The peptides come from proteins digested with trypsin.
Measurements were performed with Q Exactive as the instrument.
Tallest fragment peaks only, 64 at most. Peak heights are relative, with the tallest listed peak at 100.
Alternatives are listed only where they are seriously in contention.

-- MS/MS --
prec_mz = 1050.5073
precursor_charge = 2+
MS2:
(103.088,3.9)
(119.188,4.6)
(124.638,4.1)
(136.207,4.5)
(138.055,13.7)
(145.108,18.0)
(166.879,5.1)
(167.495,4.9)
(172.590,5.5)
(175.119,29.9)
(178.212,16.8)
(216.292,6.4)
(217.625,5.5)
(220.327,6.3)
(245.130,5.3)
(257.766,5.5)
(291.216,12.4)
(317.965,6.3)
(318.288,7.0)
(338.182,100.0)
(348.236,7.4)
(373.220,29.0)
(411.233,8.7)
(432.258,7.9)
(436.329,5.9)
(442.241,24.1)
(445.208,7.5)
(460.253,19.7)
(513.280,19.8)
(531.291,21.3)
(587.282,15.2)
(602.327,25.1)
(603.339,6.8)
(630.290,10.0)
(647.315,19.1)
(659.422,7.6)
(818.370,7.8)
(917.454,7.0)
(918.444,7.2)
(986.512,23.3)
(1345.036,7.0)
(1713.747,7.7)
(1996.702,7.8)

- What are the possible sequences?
  [iTRAQ4plex]-IDSAATSTYEVGNPPDYR
Assignment confidence: 99%

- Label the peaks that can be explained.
  y1: 175.119
y2: 338.182
y5: 647.315
y8: 917.454
b2: 373.220
b3: 460.253
b4: 531.291
b5: 602.327
y5-NH3: 630.290
b3-H2O: 442.241
b4-H2O: 513.280
a3: 432.258
whole tag: 145.108

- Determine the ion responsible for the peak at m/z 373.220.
  The ion at m/z 373.220 is b2, corresponding to the first 2 residues (ID), charge 1+.

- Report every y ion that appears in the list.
  y1, y2, y5 and y8.

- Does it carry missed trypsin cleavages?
  No missed sites.